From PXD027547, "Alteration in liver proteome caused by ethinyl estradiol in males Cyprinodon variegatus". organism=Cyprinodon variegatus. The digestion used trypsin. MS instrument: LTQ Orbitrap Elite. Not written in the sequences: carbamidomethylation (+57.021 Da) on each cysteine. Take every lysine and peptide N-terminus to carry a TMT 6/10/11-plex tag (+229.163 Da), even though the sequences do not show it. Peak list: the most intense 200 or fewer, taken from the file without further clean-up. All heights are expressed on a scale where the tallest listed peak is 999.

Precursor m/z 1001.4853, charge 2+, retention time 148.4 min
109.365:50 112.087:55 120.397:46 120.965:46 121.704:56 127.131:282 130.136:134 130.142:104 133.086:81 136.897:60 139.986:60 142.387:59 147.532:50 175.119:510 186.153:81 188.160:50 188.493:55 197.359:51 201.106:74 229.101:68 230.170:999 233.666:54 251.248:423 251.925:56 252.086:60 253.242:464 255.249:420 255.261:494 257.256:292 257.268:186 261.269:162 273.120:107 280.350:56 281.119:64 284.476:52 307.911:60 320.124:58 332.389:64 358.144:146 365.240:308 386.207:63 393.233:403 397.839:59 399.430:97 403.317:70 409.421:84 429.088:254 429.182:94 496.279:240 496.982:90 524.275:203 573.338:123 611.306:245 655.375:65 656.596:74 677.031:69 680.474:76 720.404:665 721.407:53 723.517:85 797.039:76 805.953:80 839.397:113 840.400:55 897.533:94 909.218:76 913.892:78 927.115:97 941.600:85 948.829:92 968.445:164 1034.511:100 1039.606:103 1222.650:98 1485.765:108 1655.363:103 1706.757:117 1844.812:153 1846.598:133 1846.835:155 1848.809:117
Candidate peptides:
  YMSPMEAQDFGLIDR (very strong)
PTMs: only the fixed ones; Molecular formula: C85[13C]4H137N20[15N]O27S2; Precursor mass error: +1.1 ppm; Bond coverage: 8 of 14; Protein match: ATP-dependent Clp protease proteolytic subunit (A0A3Q2CE19); Residues: 200-214; Protein's organism: Cyprinodon variegatus; Precursor neutral mass: 2000.956 Da; Stretches of unproven order: P4-M5, A7-D9, G11-D14
Assignments:
* 230.170 = cleaved tag
* 720.404 = y6+
* 175.119 = y1+
* 393.233 = b1+
* 365.240 = a1+
* 127.131 = reporter
* 611.306 = b3+
* 496.279 = a2+
* 524.275 = b2+
* 968.445 = b6+
* 358.144 = int(PME)
* 130.136 = reporter
* 573.338 = y5+
* 839.397 = b5+
* 273.120 = y2-NH3+
* 130.142 = reporter
* 429.182 = int(PMEA)
* 386.207 = y3-NH3+
* 320.124 = int(DFG)
* 840.400 = b5+ 13C
* 112.087 = imm. R-NH3
* 721.407 = y6+ 13C